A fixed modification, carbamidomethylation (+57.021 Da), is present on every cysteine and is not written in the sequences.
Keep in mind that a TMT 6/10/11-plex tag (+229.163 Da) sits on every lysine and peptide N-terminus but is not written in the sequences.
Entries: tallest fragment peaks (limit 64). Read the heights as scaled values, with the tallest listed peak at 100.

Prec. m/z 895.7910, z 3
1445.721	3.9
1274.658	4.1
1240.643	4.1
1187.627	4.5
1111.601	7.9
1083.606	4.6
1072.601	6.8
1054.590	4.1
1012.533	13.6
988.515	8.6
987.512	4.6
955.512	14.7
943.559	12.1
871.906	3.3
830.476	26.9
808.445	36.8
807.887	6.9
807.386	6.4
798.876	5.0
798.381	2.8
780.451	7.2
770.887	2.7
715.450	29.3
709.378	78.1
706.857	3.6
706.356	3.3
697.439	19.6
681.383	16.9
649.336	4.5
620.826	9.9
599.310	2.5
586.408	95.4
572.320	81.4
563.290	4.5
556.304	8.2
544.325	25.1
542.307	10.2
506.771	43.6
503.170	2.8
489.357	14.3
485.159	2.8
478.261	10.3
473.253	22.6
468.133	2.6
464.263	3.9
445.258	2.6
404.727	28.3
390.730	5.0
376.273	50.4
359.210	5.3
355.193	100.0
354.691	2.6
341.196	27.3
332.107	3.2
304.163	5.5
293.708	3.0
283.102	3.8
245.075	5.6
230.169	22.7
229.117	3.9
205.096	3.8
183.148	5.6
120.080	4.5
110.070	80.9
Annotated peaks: y1 376.273; y2 489.357; y3 586.408; y3^2+ 293.708; y4 715.450; y5 830.476; y6 943.559; y7 1072.601; y8 1187.627; y9 1274.658; y11 1445.721; b1 359.210; b2 473.253; b3 572.320; b4 709.378; b4^2+ 355.193; b5 808.445; b5^2+ 404.727; b6 955.512; b6^2+ 478.261; b7 1012.533; b7^2+ 506.771; b8 1111.601; b8^2+ 556.304; b9 1240.643; b9^2+ 620.826; b10^2+ 649.336; b11^2+ 706.356; b13^2+ 807.386; b14^2+ 871.906; y4-18 697.439; y7-18 1054.590; b13-18^2+ 798.381; b13-17^2+ 798.876; a2 445.258; a3 544.325; a4 681.383; a5 780.451; a8 1083.606; internal-FG 205.096; internal-VE 229.117; internal-DE 245.075; internal-VFG 304.163; internal-SDE 332.107; Imm-H 110.070; Imm-F 120.080; intact tag 230.169; b11^2+ isotope 706.857; b13^2+ isotope 807.887
Best match: ENVHVFGVEGNSDELDEPIK
Est. probability: 0.99
Not ruled out: none in contention
Formula: C112[13C]8H187N27[15N]2O40; Calculated mass: 2684.3699 Da; Bond coverage: 19 of 19

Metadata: Protein cleavage by trypsin. The fragments were produced by HCD.